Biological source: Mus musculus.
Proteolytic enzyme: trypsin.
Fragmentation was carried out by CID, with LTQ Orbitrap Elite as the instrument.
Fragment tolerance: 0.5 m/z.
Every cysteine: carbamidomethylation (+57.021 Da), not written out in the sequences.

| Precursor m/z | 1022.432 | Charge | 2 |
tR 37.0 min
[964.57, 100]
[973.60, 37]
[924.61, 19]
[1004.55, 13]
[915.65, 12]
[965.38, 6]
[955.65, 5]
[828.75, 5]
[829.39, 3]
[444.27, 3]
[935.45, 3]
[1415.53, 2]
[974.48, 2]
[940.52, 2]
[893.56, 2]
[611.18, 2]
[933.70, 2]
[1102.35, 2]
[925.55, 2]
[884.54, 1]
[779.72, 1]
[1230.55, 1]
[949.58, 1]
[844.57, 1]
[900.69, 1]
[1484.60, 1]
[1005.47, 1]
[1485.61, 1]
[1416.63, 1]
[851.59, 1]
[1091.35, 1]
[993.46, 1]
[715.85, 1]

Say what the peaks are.
m/z 444.27: y4
m/z 828.75: y14 2+
m/z 935.45: y8
m/z 973.60: precursor-H3PO4 2+
m/z 1004.55: y9-H3PO4
m/z 1005.47: y9-H3PO4 iso1
m/z 1091.35: b9-H2O
m/z 1415.53: b12-H2O

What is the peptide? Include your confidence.
EEEPEAEKS(ph)PVKS(ph)PEAK
How sure: 0.99

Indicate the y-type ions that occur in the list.
y4, y8 and y14.

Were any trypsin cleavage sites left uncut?
Yes, 2; the enzyme did not cut after K8 and K12.

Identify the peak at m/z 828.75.
m/z 828.75 is assigned as y14 2+, that is, the last 14 residues (PEAEKSPVKSPEAK), charge 2+.

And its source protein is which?
Neurofilament medium polypeptide (Nefm, P08553), residues 494 to 510.